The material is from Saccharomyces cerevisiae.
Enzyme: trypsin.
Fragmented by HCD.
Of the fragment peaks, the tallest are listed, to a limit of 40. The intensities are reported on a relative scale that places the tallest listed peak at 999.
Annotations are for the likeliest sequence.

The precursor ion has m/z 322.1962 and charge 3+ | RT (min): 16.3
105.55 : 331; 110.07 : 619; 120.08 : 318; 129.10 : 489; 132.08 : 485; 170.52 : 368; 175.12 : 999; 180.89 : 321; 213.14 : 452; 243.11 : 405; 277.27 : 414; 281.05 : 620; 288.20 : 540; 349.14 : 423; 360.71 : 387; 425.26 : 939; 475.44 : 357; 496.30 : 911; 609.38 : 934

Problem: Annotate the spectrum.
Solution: 175.12 y(1), 288.20 y(2), 425.26 y(3), 213.14 y(3)++, 496.30 y(4), 609.38 y(5), 360.71 y(6)-NH3++, 243.11 int(NQ), 110.07 imm H

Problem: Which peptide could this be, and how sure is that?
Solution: INQLAHLR
Estimated confidence: very high, 99%

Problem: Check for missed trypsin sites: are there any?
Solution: None present.